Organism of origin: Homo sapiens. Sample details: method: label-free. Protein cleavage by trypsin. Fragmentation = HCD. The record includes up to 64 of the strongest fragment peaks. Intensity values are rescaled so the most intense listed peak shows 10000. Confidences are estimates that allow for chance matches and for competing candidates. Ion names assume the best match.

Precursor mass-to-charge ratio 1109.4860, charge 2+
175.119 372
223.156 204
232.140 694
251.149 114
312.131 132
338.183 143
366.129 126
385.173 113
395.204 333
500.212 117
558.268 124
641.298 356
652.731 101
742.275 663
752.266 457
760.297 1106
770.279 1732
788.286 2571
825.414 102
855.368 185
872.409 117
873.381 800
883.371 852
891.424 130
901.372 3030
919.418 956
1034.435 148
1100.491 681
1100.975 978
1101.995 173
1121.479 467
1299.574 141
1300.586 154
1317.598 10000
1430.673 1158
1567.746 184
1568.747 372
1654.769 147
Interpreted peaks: y1 +R (175.119) | y2 +Y (338.183) | y3 +G (395.204) | y4 +Y (558.268) | y7 +MVM (919.418) | y8 +D (1034.435) | y9 +S (1121.479) | y11 +PV (1317.598) | y12 +I (1430.673) | y13 +H (1567.746) | y14 +S (1654.769) | b7 (788.286) | b8 +I (901.372) | y11-NH3 (1300.586) | b7-H2O (770.279) | b8-H2O (883.371) | a7 (760.297) | a8 (873.381) | parent-H2O^2 (1100.491) | parent-NH3^2 (1100.975) | internal-HI-CO (223.156) | internal-HI (251.149) | internal-SSH (312.131)
Possible peptides:
  EMTDSSHIPVSDMVMYGYR [99%]
Mods: none | Molecular formula: C94H144N24O32S3 | Precursor mass error: +1.5 ppm | Cleavages seen: 11 of 18 | Source protein: Bifunctional polynucleotide phosphatase/kinase (PNKP, Q96T60) | Location: 465-483 | Taxon: Homo sapiens | Precursor neutral mass: 2216.957 Da | Residues whose order the peaks leave open: E1-S5, P9-V10, M13-M15